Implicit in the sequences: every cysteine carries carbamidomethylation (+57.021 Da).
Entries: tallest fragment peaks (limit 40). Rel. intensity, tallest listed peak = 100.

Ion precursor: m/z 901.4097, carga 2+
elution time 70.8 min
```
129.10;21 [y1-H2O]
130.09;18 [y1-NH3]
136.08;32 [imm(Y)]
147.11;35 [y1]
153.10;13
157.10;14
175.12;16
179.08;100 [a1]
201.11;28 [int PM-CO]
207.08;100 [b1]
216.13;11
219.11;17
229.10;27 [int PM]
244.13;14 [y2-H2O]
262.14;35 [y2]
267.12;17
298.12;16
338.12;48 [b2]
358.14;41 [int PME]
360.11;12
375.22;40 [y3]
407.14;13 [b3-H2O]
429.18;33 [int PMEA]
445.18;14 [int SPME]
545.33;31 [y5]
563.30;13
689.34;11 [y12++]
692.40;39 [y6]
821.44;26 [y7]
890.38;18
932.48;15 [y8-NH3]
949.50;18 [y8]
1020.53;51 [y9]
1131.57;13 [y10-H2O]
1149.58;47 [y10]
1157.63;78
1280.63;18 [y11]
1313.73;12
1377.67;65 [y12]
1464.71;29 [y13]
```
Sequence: [Carbamyl]-YMSPMEAQEFGILDK
Confidence: 99%
Molecular formula: C79H120N18O26S2; Error: -0.8 ppm; Protein match: ATP-dependent Clp protease proteolytic subunit, mitochondrial (CLPP, Q16740); Protein positions: 229-243; Taxon: Homo sapiens; Precursor neutral mass: 1800.805 Da

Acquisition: Species: Homo sapiens. Experimental condition: clinical group: histologically normal; time: adult; material: CD4+ T cells; extract: basic reversed-phase peptide fractionation; method: basic reversed-phase fractionation, LTQ Orbitrap Elite; fraction: 08. Protease for the digest: trypsin. The peptide ions were fragmented by HCD.